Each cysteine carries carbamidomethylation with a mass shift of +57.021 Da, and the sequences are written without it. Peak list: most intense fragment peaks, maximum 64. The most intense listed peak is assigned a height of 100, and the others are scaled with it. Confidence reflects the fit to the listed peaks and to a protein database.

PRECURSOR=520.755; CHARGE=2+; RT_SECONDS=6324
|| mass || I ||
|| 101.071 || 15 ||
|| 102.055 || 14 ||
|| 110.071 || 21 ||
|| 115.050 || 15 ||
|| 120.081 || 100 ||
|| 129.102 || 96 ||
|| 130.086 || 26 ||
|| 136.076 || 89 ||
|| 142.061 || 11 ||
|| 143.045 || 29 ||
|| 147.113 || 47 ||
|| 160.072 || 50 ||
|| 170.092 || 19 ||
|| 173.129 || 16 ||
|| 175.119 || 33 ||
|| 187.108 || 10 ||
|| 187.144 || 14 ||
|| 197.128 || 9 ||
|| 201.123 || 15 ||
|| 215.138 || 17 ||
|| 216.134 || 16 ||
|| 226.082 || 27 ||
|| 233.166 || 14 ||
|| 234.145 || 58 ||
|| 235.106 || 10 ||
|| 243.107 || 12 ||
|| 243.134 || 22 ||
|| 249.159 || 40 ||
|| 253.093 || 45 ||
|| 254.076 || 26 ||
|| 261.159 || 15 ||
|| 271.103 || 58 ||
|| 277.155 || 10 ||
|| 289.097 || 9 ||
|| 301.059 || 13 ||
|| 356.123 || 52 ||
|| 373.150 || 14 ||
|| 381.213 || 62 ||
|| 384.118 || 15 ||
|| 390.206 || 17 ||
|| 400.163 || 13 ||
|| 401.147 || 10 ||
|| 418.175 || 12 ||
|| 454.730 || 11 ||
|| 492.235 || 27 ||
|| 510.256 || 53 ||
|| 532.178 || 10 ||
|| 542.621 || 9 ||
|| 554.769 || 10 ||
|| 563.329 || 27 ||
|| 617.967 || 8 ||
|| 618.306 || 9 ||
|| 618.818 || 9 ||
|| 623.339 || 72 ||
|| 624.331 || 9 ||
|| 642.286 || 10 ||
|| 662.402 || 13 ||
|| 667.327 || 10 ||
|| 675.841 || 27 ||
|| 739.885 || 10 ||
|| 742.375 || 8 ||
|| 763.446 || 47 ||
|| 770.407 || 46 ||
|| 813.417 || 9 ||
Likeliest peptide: (+27.99)-NQFLEFSK
Est. probability: 80%
Fragment matches: imm Q 101.07 | imm E 102.06 | a1+ 115.05 | imm F 120.08 | y1-H2O+ 129.10 | y1-NH3+ 130.09 | b1+ 143.05 | y1+ 147.11 | LE-CO internal 215.14 | y2-H2O+ 216.13 | FL-CO internal 233.17 | y2+ 234.15 | FS internal 235.11 | a2+ 243.11 | LE internal 243.13 | b2-H2O+ 253.09 | b2-NH3+ 254.08 | FL internal 261.16 | b2+ 271.10 | y3+ 381.21 | b3-H2O+ 400.16 | b3-NH3+ 401.15 | b3+ 418.18 | y4+ 510.26 | y5+ 623.34 | b5-H2O+ 642.29 | y6+ 770.41

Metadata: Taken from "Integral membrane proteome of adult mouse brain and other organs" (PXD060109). Material from Mus musculus was analysed. Conditions of this sample: genotype: wild type; material: lung; extract: integral membrane fraction (carbonate-extracted); time: adult. Proteolysis was carried out with trypsin.